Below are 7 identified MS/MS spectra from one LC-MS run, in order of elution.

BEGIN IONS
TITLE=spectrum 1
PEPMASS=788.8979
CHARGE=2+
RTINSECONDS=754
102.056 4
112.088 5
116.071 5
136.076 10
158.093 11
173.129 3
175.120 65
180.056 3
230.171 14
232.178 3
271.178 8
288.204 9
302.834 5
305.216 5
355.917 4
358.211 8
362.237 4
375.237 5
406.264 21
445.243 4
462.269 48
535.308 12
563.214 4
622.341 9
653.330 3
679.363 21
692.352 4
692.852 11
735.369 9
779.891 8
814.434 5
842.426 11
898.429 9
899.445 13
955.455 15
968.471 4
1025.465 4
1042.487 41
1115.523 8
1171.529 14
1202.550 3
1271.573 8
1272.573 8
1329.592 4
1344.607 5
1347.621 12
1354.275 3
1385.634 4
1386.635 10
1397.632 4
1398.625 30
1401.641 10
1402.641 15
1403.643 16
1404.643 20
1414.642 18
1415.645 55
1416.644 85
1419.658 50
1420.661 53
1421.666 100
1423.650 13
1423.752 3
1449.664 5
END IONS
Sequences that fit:
- (+304.21)-TESGYGSESSLR | high
PTMs: a TMTpro tag on the N-terminus
Molecular formula: C59[13C]7H106N16[15N]2O26
Error: +7.1 ppm
Share of listed intensity explained: 41%
Bond coverage: 10 of 11
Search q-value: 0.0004
Species: Mus musculus
Matched peaks:
  175.120 y1
  462.269 y4
  1042.487 y10
  679.363 b4
  406.264 b1
  955.455 y9
  1171.529 y11
  899.445 b6
  535.308 b2
  842.426 b5
  158.093 y1-NH3
  136.076 imm(Y)
  898.429 y8
  288.204 y2
  622.341 b3
  735.369 y7
  1115.523 b8
  358.211 y3-NH3
  1272.573 b10-H2O+i
  779.891 precursor-H2O²⁺
  1271.573 b10-H2O
  271.178 y2-NH3
  305.216 whole tag
  814.434 a5
  112.088 imm(R-NH3)
  375.237 y3
  968.471 b7-H2O
  1025.465 y10-NH3
  445.243 y4-NH3
  102.056 imm(E)
  1202.550 b9

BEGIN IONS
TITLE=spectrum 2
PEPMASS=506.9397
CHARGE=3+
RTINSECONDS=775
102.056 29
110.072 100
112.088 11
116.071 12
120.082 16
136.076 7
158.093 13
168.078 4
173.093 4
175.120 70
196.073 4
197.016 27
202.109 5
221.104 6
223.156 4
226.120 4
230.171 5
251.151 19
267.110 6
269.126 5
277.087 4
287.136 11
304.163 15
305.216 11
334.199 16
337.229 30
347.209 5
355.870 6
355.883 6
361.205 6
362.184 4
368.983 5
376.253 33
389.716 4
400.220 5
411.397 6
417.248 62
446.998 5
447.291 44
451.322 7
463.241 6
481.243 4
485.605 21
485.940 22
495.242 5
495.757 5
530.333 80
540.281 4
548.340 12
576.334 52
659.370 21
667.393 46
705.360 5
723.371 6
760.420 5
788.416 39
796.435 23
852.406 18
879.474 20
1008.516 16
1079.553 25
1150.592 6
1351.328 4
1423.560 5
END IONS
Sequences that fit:
- (+304.21)-AAEM(+15.99)EHLLER | high
PTMs: a TMTpro tag on the N-terminus and oxidation on M4
Molecular formula: C58[13C]7H108N16[15N]2O21S
Error: +9.2 ppm
Share of listed intensity explained: 80%
Bond coverage: 9 of 9
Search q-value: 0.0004
Species: Mus musculus
Matched peaks:
  110.072 imm(H)
  530.333 y4
  175.120 y1
  417.248 y3
  576.334 b3
  667.393 y5
  447.291 b2
  788.416 b5-CH4SO
  376.253 b1
  102.056 imm(E)
  1079.553 y9-CH4SO
  796.435 y6
  485.940 precursor-CH4SO³⁺+i
  485.605 precursor-CH4SO³⁺
  659.370 b4-CH4SO
  879.474 y7-CH4SO
  251.151 int HL
  852.406 b5
  334.199 y5²⁺
  1008.516 y8-CH4SO
  304.163 y2
  158.093 y1-NH3
  548.340 a3
  305.216 whole tag
  112.088 imm(R-NH3)
  287.136 y2-NH3
  267.110 int EH
  723.371 b4
  495.242 b6²⁺
  400.220 y3-NH3
  705.360 b4-H2O
  223.156 int HL-CO
  277.087 int EM(+15.99)
  389.716 y6-H2O²⁺

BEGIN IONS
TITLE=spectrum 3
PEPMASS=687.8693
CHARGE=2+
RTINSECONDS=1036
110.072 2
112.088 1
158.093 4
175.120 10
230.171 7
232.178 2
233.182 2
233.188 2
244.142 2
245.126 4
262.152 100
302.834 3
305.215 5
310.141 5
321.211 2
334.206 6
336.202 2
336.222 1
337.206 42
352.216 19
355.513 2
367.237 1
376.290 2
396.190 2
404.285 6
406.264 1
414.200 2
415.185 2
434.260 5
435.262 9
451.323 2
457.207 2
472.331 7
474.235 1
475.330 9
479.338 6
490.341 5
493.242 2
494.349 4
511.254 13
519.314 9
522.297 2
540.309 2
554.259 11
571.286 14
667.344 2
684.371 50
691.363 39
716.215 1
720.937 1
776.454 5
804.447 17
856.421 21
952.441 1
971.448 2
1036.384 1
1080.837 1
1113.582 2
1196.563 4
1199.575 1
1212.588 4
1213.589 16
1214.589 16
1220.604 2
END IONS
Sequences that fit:
- (+304.21)-VDGDLPPDSR | high
PTMs: a TMTpro tag on the N-terminus
Molecular formula: C52[13C]7H96N14[15N]2O21
Error: +9.4 ppm
Share of listed intensity explained: 59%
Bond coverage: 7 of 9
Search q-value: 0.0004
Species: Mus musculus
Matched peaks:
  262.152 y2
  684.371 y6
  691.363 b4
  856.421 y8
  804.447 b5
  571.286 y5
  554.259 y5-NH3
  175.120 y1
  519.314 b2
  404.285 b1
  305.215 whole tag
  776.454 a5
  310.141 int PPD
  158.093 y1-NH3
  245.126 y2-NH3
  971.448 y9
  244.142 y2-H2O
  667.344 y6-NH3
  457.207 y4-NH3
  376.290 a1
  1113.582 b8
  474.235 y4
  112.088 imm(R-NH3)

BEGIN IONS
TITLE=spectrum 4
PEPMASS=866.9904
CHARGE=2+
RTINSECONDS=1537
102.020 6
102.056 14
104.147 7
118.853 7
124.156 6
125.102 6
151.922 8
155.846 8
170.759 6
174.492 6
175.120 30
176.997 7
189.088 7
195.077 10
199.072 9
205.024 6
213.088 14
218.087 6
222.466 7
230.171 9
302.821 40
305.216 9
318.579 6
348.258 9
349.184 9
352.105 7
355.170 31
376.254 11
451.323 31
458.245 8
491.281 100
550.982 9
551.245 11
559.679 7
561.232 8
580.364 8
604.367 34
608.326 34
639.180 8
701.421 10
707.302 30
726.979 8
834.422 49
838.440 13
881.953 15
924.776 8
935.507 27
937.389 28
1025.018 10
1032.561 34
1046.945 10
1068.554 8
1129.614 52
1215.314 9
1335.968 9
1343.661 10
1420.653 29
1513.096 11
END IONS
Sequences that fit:
- (+304.21)-ADLPPPEEEK(+304.21) | high
PTMs: a TMTpro tag on the N-terminus and a TMTpro tag on K10
Molecular formula: C65[13C]14H127N13[15N]4O25
Error: +7.1 ppm
Share of listed intensity explained: 37%
Bond coverage: 7 of 9
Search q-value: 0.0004
Species: Mus musculus
Matched peaks:
  491.281 b2
  1129.614 y7
  1032.561 y6
  604.367 b3
  451.323 y1
  935.507 y5
  102.056 imm(E)
  376.254 b1
  701.421 b4
  348.258 a1
  305.216 whole tag
  580.364 y2

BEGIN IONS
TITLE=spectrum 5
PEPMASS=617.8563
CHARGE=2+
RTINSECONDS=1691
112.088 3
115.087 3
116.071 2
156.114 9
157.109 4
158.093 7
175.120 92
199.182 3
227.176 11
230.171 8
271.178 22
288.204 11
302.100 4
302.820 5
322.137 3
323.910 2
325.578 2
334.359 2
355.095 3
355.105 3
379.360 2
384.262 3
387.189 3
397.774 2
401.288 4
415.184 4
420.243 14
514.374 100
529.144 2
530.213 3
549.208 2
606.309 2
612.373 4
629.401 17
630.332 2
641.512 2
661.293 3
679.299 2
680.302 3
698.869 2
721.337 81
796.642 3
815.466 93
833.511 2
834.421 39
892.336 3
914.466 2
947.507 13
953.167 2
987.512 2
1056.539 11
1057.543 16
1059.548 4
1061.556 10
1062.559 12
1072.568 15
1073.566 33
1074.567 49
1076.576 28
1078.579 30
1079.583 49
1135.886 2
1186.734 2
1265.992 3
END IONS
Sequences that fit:
- (+304.21)-DGEDIILR | high
PTMs: a TMTpro tag on the N-terminus
Molecular formula: C47[13C]7H92N12[15N]2O18
Error: +7.4 ppm
Share of listed intensity explained: 60%
Bond coverage: 6 of 7
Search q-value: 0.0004
Species: Mus musculus
Matched peaks:
  514.374 y4
  815.466 y7
  175.120 y1
  721.337 b4
  834.421 b5
  271.178 y2-NH3
  629.401 y5
  420.243 b1
  947.507 b6
  288.204 y2
  227.176 int II
  158.093 y1-NH3
  415.184 int GEDI
  612.373 y5-NH3
  302.100 int GED
  157.109 y1-H2O
  401.288 y3
  199.182 int II-CO
  112.088 imm(R-NH3)
  384.262 y3-NH3
  606.309 b3

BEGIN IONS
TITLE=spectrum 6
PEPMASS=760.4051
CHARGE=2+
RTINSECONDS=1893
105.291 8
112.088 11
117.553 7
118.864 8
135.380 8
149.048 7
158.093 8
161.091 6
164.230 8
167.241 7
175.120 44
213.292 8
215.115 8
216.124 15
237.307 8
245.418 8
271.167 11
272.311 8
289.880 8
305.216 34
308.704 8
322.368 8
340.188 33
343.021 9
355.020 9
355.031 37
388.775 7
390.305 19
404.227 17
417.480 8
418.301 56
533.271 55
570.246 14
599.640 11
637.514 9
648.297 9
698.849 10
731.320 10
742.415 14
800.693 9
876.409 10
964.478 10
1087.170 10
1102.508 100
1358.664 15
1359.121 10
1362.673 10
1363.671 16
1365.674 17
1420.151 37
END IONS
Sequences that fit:
- (+304.21)-IPEDLDETAGR | high
PTMs: a TMTpro tag on the N-terminus
Molecular formula: C58[13C]7H107N15[15N]2O24
Error: +7.0 ppm
Share of listed intensity explained: 47%
Bond coverage: 6 of 10
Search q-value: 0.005
Species: Mus musculus
Matched peaks:
  1102.508 y10
  418.301 b1
  533.271 y5
  175.120 y1
  305.216 whole tag
  390.305 a1
  404.227 y4
  570.246 int PEDLD
  112.088 imm(R-NH3)
  876.409 y8
  648.297 y6
  215.115 y2-NH3
  158.093 y1-NH3

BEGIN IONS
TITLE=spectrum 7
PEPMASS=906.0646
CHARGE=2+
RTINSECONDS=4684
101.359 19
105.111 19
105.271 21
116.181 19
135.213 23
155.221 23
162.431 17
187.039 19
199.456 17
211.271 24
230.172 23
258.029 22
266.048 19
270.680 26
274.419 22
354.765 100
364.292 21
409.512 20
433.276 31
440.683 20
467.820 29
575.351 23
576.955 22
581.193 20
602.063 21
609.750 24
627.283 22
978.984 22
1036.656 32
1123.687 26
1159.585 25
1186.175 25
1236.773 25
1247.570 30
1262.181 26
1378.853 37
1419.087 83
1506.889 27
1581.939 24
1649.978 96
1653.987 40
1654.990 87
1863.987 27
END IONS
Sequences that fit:
- (+304.21)-QAALSPALLSGLLPR | fairly high
PTMs: a TMTpro tag on the N-terminus
Molecular formula: C76[13C]7H144N20[15N]2O22
Error: +8.0 ppm
Share of listed intensity explained: 13%
Bond coverage: 4 of 14
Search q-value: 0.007
Matched peaks:
  1378.853 y14
  1036.656 y10
  433.276 b1
  1123.687 y11
  1236.773 y12
  575.351 b3

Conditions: Sampled organism(s): Mus musculus. Recorded for this sample: run type: fraction series; material: white adipose tissue; fraction: basic pH reverse phase fraction 12. The protein sample was treated with trypsin for digestion. Instrument used: Q Exactive HF. Fragmentation used: HCD.